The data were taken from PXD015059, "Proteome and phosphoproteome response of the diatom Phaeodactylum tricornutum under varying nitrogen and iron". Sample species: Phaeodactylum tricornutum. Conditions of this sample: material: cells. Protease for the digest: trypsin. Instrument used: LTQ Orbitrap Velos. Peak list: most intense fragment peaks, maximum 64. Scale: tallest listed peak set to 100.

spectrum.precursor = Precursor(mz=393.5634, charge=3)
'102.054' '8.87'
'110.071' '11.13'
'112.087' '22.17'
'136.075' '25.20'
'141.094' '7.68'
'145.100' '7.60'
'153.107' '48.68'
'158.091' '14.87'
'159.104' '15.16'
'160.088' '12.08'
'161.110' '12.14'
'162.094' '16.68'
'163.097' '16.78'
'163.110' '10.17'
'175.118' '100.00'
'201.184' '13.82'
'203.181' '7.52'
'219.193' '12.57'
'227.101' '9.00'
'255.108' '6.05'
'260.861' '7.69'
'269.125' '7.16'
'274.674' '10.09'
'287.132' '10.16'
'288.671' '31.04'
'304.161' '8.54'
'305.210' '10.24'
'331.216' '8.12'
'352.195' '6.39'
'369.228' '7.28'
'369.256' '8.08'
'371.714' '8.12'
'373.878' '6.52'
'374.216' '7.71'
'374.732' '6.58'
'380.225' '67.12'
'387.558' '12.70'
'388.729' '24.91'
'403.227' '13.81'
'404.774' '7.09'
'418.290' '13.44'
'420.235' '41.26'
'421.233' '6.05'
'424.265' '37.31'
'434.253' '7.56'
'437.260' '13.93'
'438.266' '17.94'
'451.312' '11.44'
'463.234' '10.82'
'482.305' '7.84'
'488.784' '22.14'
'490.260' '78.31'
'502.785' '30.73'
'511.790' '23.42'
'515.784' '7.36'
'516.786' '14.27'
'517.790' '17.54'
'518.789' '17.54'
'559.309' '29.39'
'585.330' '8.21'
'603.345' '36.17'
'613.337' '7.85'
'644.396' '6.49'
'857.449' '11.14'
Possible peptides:
1. (itraq8)-DRISVER (near certain, 99%)
Modifications: an iTRAQ 8-plex tag on the N-terminus | Intensity explained: 51% | Bond coverage: 6 of 6 | Observed mass: 1177.668 Da
Matched peaks: 102.054 (imm(E)), 112.087 (imm(R-NH3)), 158.091 (y1-NH3), 175.118 (y1), 287.132 (y2-NH3), 288.671 (b2++), 304.161 (y2), 305.210 (intact tag), 371.714 (y6-NH3++), 380.225 (y6++), 387.558 (precursor-H2O+++), 388.729 (b4++), 403.227 (y3), 420.235 (b1), 438.266 (b5++), 490.260 (y4), 502.785 (b6++), 559.309 (b2-NH3), 585.330 (y5-H2O), 603.345 (y5)